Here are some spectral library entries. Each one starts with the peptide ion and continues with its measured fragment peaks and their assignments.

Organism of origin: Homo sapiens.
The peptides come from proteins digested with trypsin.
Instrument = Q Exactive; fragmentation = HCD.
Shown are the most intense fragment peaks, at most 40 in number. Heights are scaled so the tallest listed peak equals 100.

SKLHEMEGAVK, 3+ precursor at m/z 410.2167
86.097 29 Imm-L/I
101.071 20
102.055 16 Imm-E
104.053 6 Imm-M
110.072 17 Imm-H
120.081 11
127.087 9
129.066 11
129.102 100 y1-H2O
130.086 32 y1-NH3
147.113 38 y1
166.061 4
173.129 12
175.119 12
201.124 8
246.181 9 y2
251.150 14
262.139 10
283.176 5
298.164 5 b5 2+
347.147 25
373.171 6
374.240 12 y4
402.681 18
404.218 4 precursor-H2O 3+
438.284 5 a4
450.715 16 y8 2+
456.715 5 b8 2+
466.277 7 b4
490.250 23
503.283 10 y5
506.789 5
507.257 8 y9 2+
603.334 5
634.322 10 y6
667.352 12
690.367 11
693.282 9
763.364 12 y7
983.463 7 b9
Chance of being right: 99%

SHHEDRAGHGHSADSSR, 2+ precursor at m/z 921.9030
175.119 10 y1
225.098 5 b2
344.146 4 b3-H2O
349.183 73 y3
362.155 4 b3
382.135 5 int. HED
491.199 6 b4
606.226 20 b5
619.292 36 y12 2+
676.803 7 y13 2+
747.810 5 b14 2+
759.335 4 y7
762.326 6 b6
801.343 8 y15-NH3 2+
809.854 6 y15 2+
816.360 7 y8
843.366 4
843.851 7
882.883 7
889.390 6
891.887 20
897.893 4
900.891 5
903.895 7
904.387 13
906.895 11
912.897 69 precursor-H2O 2+
913.394 100 precursor-NH3 2+
1010.432 5 y10
1027.452 4 b9
1081.473 8 y11
1219.557 4 y12-H2O
1220.558 4 y12-NH3
1221.529 4 b11
1237.581 13 y12
1477.599 4 b14-NH3
1494.621 52 b14
1650.658 4 b16-H2O
1686.714 5
1687.676 3
Chance of being right: 99%